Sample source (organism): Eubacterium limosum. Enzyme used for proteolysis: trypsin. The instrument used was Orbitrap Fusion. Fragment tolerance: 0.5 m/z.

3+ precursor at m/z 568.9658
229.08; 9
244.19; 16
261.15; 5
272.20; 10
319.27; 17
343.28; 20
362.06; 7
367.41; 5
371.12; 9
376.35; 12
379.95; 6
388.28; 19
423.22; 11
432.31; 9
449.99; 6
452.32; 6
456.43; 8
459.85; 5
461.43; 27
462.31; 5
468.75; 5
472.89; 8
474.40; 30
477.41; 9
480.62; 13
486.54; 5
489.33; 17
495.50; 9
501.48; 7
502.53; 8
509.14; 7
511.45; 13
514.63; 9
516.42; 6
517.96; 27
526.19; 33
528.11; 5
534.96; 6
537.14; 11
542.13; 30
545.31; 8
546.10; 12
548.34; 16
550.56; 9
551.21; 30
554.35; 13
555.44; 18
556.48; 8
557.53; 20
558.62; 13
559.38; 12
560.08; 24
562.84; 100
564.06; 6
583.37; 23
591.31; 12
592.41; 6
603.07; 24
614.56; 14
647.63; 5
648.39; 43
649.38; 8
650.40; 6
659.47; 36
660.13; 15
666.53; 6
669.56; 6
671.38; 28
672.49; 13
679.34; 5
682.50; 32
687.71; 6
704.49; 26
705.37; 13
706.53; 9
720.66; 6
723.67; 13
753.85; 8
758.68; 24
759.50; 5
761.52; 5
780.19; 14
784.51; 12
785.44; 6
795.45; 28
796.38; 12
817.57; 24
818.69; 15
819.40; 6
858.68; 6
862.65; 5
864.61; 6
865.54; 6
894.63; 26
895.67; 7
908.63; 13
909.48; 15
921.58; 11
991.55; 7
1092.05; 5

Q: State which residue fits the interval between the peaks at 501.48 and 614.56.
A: It works out to 113.08, which fits leucine or isoleucine (L/I) (residue mass 113.08).

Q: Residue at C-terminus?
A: The residue is lysine (K).

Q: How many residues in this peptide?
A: 16 amino acid residues.

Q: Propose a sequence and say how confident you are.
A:
#1 HTTSEDIYSGILGALK [0.99]

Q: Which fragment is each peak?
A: y_8(2+) = 379.95; y_4 = 388.28; y_9(2+) = 461.43; b_8(2+) = 474.40; y_5 = 501.48; b_9(2+) or y_10(2+) = 517.96; precursor-18(3+) = 562.84; b_11(2+) = 603.07; y_6 = 614.56; b_12(2+) = 659.47; b_6 or y_7 = 671.38; b_14(2+) = 723.67; y_8 = 758.68; y_8 M+1 = 759.50; b_15(2+) = 780.19; y_15(2+) or b_7 = 784.51; y_9 = 921.58

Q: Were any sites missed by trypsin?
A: Count: 0.